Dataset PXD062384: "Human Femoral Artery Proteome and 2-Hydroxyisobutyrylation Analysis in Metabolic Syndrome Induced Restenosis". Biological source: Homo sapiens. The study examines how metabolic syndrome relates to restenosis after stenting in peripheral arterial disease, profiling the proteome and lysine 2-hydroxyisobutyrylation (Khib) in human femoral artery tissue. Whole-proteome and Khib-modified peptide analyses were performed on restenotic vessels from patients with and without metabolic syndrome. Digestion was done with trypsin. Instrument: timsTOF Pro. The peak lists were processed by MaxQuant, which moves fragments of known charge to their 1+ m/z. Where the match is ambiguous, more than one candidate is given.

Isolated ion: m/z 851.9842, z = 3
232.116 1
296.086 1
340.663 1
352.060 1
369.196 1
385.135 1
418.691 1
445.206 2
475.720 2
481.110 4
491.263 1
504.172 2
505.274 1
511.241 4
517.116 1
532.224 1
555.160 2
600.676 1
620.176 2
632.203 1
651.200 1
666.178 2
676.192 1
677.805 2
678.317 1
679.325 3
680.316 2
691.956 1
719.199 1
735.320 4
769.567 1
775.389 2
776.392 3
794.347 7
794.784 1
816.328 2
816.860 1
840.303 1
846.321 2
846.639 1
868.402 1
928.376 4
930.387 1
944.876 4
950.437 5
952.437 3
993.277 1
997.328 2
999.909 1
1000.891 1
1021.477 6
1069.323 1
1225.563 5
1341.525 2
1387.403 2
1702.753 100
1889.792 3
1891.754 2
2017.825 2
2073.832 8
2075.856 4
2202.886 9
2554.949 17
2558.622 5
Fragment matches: y5 at 679.325, y6 at 794.347, y8 at 950.437, y8++ at 475.720, y9 at 1021.477, y9++ at 511.241, y11 at 1225.563, y12++ at 677.805, y13++ at 735.320, y16++ at 944.876, y18 at 2073.832, y18+++ at 691.956, y19 at 2202.886, b2 at 352.060, b3 at 481.110, b5 at 666.178, y17-H2O++ at 999.909, precursor-NH3+++ at 846.321
First choice: C(cys)EEGQC(cam)VC(cam)DEGFAGVDC(cam)SEKR
How sure: 85%
Not ruled out: anything else [15%]
Mods: cysteinylation on C1, carbamidomethylation on C6, carbamidomethylation on C8 and carbamidomethylation on C17; Precursor mass error: -1.1 ppm; Protein match: Tenascin (TNC, P24821); Location: 356-376; Species: Homo sapiens; Order taken from the database: C1-E2, G4-Q5, C6-C8, G11-F12, G14-V15, C17-R21